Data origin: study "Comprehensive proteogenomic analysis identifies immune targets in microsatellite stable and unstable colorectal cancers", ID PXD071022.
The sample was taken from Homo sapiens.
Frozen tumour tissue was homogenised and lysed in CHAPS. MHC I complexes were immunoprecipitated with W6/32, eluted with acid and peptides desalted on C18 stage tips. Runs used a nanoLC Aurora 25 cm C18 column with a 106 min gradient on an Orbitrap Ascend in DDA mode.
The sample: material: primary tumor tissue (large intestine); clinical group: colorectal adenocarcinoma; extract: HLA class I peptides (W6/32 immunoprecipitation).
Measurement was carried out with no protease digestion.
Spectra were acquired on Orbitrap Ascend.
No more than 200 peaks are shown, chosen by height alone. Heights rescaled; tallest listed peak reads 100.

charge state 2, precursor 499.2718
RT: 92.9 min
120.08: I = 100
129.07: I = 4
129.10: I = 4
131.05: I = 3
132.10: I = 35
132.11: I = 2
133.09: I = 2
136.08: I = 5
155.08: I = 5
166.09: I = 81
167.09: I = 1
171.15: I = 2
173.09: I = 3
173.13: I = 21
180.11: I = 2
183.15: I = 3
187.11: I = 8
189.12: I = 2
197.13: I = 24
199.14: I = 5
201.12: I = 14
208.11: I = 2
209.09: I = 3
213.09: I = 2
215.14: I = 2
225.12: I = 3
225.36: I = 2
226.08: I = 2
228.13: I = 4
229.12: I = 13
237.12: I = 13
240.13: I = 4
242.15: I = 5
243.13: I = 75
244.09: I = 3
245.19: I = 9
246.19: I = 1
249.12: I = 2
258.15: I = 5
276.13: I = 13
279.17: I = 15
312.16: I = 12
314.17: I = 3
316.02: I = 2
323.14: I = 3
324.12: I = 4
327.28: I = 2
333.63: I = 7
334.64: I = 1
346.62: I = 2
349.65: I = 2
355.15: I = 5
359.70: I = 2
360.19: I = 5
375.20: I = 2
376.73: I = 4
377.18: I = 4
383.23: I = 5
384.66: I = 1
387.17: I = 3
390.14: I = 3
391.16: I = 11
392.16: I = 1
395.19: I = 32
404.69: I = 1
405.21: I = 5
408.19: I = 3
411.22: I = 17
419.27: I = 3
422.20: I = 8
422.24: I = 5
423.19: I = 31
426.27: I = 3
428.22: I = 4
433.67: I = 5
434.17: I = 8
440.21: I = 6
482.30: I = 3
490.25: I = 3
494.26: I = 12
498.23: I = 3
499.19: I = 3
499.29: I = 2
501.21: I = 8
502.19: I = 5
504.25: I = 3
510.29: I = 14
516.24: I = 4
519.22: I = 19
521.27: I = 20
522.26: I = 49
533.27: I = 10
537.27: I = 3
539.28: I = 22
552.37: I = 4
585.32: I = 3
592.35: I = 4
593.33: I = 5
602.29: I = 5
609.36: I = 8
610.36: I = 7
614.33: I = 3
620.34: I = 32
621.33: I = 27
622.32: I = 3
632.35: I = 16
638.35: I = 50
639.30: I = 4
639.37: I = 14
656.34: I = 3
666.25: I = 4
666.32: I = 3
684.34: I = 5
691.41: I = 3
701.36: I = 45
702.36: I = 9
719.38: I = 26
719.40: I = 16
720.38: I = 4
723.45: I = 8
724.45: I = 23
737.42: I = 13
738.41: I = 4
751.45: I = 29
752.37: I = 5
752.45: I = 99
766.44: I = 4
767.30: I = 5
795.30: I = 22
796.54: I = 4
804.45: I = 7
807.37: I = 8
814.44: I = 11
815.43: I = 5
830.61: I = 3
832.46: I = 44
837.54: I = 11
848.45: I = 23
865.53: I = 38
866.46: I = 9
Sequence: KEFQVSLF (prob. 99%)
Molecular formula: C48H72N10O13
Theoretical neutral mass: 996.5280 Da
Mass error: +1.0 ppm
Bonds covered: 6 of 7
Source protein: Cullin-4A (CUL4A, Q13619)
Neutral mass: 996.529 Da
Order not fixed by the main ion series: K1-E2
Assigned peaks:
166.09 y1
279.17 y2
593.33 y5
258.15 b2
405.21 b3
533.27 b4
632.35 b5
719.38 b6
360.19 b6^2
832.46 b7
240.13 b2-18
516.24 b4-17
614.33 b5-18
701.36 b6-18
814.44 b7-18
815.43 b7-17
375.20 internal FQV
504.25 internal EFQV
120.08 immonium F
167.09 y1 iso1
720.38 b6 iso1